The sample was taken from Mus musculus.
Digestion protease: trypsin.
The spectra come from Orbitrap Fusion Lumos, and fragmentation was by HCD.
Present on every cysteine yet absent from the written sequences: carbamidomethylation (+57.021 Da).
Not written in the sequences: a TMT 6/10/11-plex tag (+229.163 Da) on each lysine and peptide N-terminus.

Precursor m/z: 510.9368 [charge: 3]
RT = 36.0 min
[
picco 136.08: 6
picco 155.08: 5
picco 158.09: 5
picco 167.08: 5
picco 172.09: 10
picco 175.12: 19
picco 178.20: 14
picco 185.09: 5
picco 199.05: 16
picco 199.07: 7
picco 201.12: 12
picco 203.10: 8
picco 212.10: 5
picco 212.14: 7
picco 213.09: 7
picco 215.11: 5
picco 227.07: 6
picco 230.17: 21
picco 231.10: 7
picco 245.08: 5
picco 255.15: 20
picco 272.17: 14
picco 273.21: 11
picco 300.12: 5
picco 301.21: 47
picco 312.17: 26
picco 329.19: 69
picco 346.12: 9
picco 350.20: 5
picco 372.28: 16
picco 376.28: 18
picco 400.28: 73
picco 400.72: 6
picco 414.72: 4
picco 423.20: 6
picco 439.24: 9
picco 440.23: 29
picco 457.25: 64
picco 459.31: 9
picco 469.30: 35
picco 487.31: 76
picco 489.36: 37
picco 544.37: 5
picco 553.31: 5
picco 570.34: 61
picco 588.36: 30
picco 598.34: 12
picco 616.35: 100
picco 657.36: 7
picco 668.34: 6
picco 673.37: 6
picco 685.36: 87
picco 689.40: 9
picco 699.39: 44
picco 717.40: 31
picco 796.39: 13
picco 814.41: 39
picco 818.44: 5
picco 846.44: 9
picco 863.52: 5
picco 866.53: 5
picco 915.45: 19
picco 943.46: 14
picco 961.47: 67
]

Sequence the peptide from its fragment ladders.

The precursor ion at m/z 510.9368 carries charge 3+, so its neutral mass is 1529.789 Da.

Starting from water plus a proton (19.018), the y series reads from the C-terminus:
y1 175.12: +156.10 = R
y2 272.17: +97.05 = P
y3 329.19: +57.02 = G
y4 457.25: +128.06 = Q
y5 570.34: +113.09 = L/I
y6 685.36: +115.02 = D
y7 814.41: +129.05 = E
y8 915.45: +101.04 = T
Gap between the last y ion and the whole peptide (MH+): 615.35 = residues left unassigned

Beginning at a proton (1.007), read the b ions from the N-terminus:
b1 301.21: +300.20 = A with the terminal +229.16
b2 400.28: +99.07 = V
b3 487.31: +87.03 = S
b4 616.35: +129.04 = E
b5 717.40: +101.05 = T
b6 846.44: +129.04 = E
b7 961.47: +115.03 = D

Peptide matched to the spectrum: AVSETEDLQGPR, computed mass 1529.789 Da. Caveat: nothing in these steps tells L from I.

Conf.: 99%
Marked peaks:
mz,ion
616.35,b4+
685.36,y6+
487.31,b3+
400.28,b2+
329.19,y3+
961.47,b7+
457.25,y4+
570.34,y5+
301.21,b1+
699.39,b5-H2O+
814.41,y7+
469.30,b3-H2O+
717.40,b5+
588.36,a4+
440.23,y4-NH3+
312.17,y3-NH3+
230.17,intact tag
255.15,y2-NH3+
915.45,y8+
175.12,y1+
372.28,a2+
943.46,b7-H2O+
272.17,y2+
796.39,y7-H2O+
598.34,b4-H2O+
273.21,a1+
846.44,b6+
439.24,y4-H2O+
689.40,a5+
459.31,a3+
346.12,internal TED
203.10,internal ET-CO
213.09,internal ET-H2O
231.10,internal ET
668.34,y6-NH3+
227.07,internal ED-H2O
158.09,y1-NH3+
245.08,internal ED
155.08,internal GP
553.31,y5-NH3+
818.44,a6+